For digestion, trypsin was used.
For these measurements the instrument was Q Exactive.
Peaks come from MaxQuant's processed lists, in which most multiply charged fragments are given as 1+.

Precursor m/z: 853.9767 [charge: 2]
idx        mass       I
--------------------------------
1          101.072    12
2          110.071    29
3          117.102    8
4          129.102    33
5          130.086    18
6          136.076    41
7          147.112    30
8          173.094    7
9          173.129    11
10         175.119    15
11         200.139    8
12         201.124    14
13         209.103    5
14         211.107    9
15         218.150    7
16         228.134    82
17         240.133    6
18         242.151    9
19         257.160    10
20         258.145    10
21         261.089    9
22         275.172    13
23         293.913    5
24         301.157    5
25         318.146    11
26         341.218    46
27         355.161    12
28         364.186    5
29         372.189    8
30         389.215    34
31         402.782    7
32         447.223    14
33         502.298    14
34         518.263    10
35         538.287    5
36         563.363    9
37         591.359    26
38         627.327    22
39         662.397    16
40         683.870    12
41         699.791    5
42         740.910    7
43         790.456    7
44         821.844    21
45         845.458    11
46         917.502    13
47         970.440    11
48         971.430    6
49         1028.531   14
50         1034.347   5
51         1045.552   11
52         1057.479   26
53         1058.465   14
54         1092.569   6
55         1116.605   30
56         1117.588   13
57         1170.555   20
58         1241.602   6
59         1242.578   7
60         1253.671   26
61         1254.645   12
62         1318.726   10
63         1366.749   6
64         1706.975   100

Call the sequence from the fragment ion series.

Taking the precursor at m/z 853.9767 with its charge of 2+, we get a neutral mass of 1705.939 Da.

y ions read from the C-terminal end; the starting point is water plus a proton (19.018):
y1 147.112: +128.094 = K
y2 275.172: +128.060 = Q
y3 389.215: +114.043 = N
y4 502.298: +113.083 = L/I
y ion 917.502: +415.204 = an unassigned stretch
y ion 1045.552: +128.050 = Q
y ion 1116.605: +71.053 = A
y ion 1253.671: +137.066 = H
y ion 1366.749: +113.078 = L/I
How far from the last y ion to MH+? 340.20 = an unassigned stretch

The b ions, taken from the N-terminus, build up from a proton (1.007):
b2 228.134: +227.127 = a gap consistent with A + R, or L/I + N, or Q + V
b3 341.218: +113.084 = L/I
b5 591.359: +250.141 = a gap consistent with H + L/I
b6 662.397: +71.038 = A
b7 790.456: +128.059 = Q
b ion 1092.569: +302.113 = an unassigned stretch
b ion 1318.726: +226.157 = perhaps L/I + L/I
Whole peptide (MH+, less water) minus the last b ion: 370.21 = an unassigned stretch

Joining the ladders at b 1092.569 and y 502.298: 113.09 = L/I

Result: <gap 227.127>LLHAQ<gap 302.113>LLNQK, incomplete where a mass is shown. Any L could be I.

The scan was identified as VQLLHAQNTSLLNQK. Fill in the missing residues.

VQ accounts for the 227.127 gap (calc. 227.127).
NTS accounts for the 302.113 gap (calc. 302.123).
Total: 1705.948 Da calculated, 1705.939 Da from the precursor.

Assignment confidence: 90%
Fragment ions:
mz,ion
228.134,b2+
341.218,b3+
389.215,y3+
129.102,y1-H2O+
147.112,y1+
1116.605,y10+
110.071,H immonium
1253.671,y11+
591.359,b5+
627.327,y11++
130.086,y1-NH3+
662.397,b6+
1028.531,y9-NH3+
502.298,y4+
201.124,int SL
917.502,y8+
275.172,y2+
101.072,Q immonium
683.870,y12++
845.458,precursor-NH3++
1045.552,y9+
173.129,int SL-CO
1318.726,b12+
258.145,y2-NH3+
257.160,y2-H2O+
563.363,a5+
211.107,b2-NH3+
242.151,int QL
200.139,a2+
372.189,y3-NH3+
790.456,b7+
1366.749,y12+
1092.569,b10+
538.287,b10-NH3++
209.103,int HA